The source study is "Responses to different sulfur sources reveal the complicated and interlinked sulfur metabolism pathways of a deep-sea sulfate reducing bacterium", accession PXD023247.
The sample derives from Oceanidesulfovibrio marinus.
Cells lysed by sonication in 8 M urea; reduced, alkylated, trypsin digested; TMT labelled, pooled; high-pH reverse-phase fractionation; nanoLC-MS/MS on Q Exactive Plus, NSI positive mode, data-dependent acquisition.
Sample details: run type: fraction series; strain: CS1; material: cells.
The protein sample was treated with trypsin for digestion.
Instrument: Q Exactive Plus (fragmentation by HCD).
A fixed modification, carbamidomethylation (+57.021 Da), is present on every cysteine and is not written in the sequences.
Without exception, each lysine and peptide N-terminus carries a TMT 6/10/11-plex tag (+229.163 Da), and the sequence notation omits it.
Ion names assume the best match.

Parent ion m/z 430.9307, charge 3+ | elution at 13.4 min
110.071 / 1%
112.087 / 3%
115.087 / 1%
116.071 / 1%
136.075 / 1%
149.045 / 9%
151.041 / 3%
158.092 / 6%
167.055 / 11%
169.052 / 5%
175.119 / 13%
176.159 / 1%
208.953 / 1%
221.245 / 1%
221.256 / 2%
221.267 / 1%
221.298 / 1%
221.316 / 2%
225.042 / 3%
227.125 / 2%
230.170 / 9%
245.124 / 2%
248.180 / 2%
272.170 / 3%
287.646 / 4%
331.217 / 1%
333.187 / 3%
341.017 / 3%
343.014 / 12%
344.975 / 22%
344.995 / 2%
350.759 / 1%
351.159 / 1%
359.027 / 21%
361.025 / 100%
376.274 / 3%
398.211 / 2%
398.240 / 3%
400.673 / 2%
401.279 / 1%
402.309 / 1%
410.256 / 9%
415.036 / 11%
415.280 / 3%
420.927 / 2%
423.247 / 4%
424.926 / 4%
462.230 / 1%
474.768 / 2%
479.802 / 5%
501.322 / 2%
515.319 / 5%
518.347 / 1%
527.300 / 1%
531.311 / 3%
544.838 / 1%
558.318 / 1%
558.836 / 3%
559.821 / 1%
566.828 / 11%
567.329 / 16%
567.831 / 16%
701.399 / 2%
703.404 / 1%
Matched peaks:
175.12  y1 +R
333.19  y3 +AS
462.23  y4 +E
474.77  y6++ +KE
350.76  b2++ +LK
415.28  b3++ +E
479.80  b4++ +E
515.32  b5++ +A
558.84  b6++ +S
158.09  y1-NH3
245.12  y2-NH3
424.93  precursor-H2O+++
112.09  immonium R-NH3
230.17  tag ion
Putative IDs:
* LKEEASR - strong, 90%
Elemental formula: C50[13C]8H101N13[15N]2O17 | Monoisotopic mass: 1289.7709 Da | Intensity explained: 16% | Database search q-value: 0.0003 | Precursor neutral mass: 1289.770 Da